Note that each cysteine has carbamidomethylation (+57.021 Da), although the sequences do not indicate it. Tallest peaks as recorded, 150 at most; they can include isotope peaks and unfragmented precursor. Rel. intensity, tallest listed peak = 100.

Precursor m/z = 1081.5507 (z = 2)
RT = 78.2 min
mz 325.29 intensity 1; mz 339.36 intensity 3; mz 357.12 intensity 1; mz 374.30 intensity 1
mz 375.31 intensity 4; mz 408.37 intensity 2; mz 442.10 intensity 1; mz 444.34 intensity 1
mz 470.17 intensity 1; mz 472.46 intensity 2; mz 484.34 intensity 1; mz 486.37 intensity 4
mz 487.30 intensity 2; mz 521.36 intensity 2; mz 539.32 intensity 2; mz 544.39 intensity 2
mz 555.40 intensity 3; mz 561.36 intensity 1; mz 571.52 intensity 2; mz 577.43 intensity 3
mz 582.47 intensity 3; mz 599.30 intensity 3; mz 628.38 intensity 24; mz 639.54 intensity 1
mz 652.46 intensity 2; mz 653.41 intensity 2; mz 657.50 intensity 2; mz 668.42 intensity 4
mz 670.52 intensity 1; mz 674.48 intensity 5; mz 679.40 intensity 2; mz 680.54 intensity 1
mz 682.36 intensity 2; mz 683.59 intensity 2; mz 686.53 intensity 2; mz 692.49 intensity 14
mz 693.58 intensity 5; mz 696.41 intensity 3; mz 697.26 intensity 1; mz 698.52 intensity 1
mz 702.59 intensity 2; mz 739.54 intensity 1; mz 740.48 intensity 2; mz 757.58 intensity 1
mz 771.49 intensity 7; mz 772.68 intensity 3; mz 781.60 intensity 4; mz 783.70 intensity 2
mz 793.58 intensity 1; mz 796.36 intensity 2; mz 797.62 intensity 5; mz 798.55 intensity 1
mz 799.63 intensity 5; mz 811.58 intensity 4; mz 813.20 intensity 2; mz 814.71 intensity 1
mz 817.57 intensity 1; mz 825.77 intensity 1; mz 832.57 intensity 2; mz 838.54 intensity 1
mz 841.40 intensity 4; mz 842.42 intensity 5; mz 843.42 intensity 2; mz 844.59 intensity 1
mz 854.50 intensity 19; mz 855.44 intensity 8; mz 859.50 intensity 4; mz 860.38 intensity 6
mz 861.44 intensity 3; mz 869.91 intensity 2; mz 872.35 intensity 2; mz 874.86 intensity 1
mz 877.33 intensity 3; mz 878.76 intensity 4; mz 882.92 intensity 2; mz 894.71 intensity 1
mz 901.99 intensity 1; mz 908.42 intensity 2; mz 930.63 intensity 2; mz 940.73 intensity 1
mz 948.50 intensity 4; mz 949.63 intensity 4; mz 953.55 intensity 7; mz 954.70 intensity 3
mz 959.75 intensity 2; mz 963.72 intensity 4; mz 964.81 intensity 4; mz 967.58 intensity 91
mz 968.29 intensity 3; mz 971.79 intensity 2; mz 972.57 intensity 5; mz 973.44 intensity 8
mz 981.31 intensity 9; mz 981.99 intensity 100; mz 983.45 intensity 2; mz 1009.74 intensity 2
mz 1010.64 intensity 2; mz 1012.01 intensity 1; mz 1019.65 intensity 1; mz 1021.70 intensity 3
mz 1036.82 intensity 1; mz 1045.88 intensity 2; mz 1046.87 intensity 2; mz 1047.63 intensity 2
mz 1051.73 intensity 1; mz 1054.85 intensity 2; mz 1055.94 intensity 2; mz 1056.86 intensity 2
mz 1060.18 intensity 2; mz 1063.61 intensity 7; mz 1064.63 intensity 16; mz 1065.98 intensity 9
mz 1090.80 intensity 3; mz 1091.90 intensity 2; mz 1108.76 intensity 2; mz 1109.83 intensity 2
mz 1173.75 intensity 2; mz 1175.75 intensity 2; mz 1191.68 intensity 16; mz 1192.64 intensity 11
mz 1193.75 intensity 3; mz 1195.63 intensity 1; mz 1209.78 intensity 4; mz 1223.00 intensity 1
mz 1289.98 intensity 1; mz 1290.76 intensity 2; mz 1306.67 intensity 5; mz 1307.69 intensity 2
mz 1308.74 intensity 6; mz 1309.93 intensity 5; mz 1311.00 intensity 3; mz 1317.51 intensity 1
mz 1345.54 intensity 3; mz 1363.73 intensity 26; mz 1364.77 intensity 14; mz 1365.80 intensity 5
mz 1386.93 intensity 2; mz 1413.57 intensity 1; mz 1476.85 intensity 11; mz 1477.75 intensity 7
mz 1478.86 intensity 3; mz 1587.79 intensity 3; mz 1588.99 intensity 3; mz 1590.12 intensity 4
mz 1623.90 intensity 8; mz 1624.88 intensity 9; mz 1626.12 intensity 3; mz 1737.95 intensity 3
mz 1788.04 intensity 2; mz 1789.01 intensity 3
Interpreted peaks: [(375.31, "y3"), (408.37, "b4-H2O"), (521.36, "b5-H2O"), (539.32, "b5"), (577.43, "y5"), (668.42, "b6-H2O"), (682.36, "y13++"), (686.53, "b6"), (771.49, "a7"), (781.60, "b7-H2O"), (799.63, "b7"), (854.50, "y8"), (855.44, "y8 iso1"), (1173.75, "y11-H2O"), (1191.68, "y11"), (1192.64, "y11 iso1"), (1209.78, "b11"), (1306.67, "y12"), (1307.69, "y12 iso1"), (1308.74, "b12"), (1309.93, "b12 iso1"), (1363.73, "y13"), (1364.77, "y13 iso1"), (1365.80, "b13"), (1476.85, "y14"), (1477.75, "y14 iso1"), (1623.90, "y15"), (1624.88, "y15 iso1"), (1788.04, "b17")]
Call: TVPQIFIGDTHVGGYSDLSR
P(correct): 0.99
Mods: none
Molecular formula: C96H148N26O31
Bonds covered: 10 of 19
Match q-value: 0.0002
Neutral mass: 2161.087 Da

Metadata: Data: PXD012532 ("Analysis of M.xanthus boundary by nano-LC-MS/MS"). The sample under study is from Myxococcus xanthus DK 1622. Colony cells at interaction zone scraped from CTT agar, sonicated in PBS, reduced/alkylated, filter desalted, trypsin in-solution digest, ZipTip C18; nano-LC C18 (Reprosil) 120 min gradient, LTQ Orbitrap Velos Pro, DDA top10 CID. Conditions of this sample: strain: DK1622; material: colony cells from interaction zone; medium: CTT agar (1.5%); pairing: wild type with wild type (non-boundary); genotype: wild type. Proteolytic enzyme: trypsin. Fragmentation was carried out by CID, with LTQ Orbitrap Velos as the instrument. Fragment masses are of low resolution, good to about 0.5 m/z.